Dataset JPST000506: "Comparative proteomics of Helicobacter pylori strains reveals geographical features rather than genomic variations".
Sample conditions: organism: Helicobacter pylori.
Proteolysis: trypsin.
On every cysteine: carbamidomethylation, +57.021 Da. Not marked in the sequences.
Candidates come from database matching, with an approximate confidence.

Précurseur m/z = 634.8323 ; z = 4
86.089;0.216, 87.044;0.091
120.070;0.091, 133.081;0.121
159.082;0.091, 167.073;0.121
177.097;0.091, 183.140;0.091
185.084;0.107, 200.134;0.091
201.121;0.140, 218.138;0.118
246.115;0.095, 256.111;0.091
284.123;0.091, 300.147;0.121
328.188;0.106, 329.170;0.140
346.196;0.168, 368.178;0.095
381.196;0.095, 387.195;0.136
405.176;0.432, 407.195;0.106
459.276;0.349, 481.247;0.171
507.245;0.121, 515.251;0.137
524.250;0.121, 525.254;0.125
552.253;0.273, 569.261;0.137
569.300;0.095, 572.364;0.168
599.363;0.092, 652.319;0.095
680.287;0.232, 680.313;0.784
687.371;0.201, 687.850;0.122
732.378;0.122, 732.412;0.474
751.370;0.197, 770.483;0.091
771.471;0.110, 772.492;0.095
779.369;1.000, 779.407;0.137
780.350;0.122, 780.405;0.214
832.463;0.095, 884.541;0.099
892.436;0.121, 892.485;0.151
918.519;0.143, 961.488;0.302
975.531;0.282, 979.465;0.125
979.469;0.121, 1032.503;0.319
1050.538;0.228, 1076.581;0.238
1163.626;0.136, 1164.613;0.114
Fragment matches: y(2)-17 (201.121), b(7)-18^2 (381.196), b(9)-18^2 (481.247), b(5) (552.253), a(6) (652.319), b(6) (680.313), y(13)^2 (687.371), y(6) (732.412), b(7) (779.369), b(8) (892.485), y(8) (918.519), b(9)-18 (961.488), y(9) (975.531), b(10) (1050.538), y(10) (1076.581), b(11) (1163.626)
Candidate peptides:
- [Gln->pyro-Glu]-QGVHFQVISALPSLTGSVCLLQAK (90%)
Modifications: cyclisation to pyroglutamate on the N-terminus; Elemental formula: C114H186N30O33S; Explained intensity: 42%; Bond coverage: 10 of 23; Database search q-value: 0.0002; Protein: Thiol peroxidase (tpx, A0A1Q2P2V8); Location: 42-65; Taxon: Helicobacter pylori; Stretches of unproven order: Q1-F5, S9-A10, P12-L14, S17-V18, C19-K24